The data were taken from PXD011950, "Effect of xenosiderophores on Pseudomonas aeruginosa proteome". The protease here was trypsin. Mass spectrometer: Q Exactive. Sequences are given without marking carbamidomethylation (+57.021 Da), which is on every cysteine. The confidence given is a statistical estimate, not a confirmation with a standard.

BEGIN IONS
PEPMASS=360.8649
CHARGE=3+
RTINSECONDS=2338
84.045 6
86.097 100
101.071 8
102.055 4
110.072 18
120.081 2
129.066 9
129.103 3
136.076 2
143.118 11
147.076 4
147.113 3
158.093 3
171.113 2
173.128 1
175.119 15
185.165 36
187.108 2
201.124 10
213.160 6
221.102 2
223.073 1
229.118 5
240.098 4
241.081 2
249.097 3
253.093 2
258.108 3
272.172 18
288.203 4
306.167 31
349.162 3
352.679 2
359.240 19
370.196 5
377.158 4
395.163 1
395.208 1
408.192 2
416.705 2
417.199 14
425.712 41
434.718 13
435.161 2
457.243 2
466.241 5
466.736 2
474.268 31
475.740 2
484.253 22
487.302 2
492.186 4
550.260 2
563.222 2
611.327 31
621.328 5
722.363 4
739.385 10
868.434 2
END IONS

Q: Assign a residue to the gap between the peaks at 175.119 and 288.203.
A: The residue matching the gap of 113.084 is leucine or isoleucine (L/I), residue mass 113.084.

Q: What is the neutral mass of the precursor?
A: Take the m/z, subtract 1.00728, multiply what remains by 3, and you get 1079.573 Da.

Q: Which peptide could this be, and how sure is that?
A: LVEQHDALR
Match confidence: almost certain, 99%

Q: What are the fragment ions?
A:
84.045 imm(E-H2O)
86.097 imm(L/I)
101.071 imm(Q)
102.055 imm(E)
110.072 imm(H)
158.093 y1-NH3
175.119 y1
185.165 a2
201.124 int. VE-CO
213.160 b2
229.118 int. VE
240.098 int. EQ-H2O
253.093 int. HD
258.108 int. EQ
288.203 y2
306.167 y5++
359.240 y3
370.196 y6++
425.712 y7-H2O++
434.718 y7++
457.243 y4-NH3
474.268 y4
475.740 y8-NH3++
484.253 y8++
611.327 y5
722.363 y6-NH3
739.385 y6
868.434 y7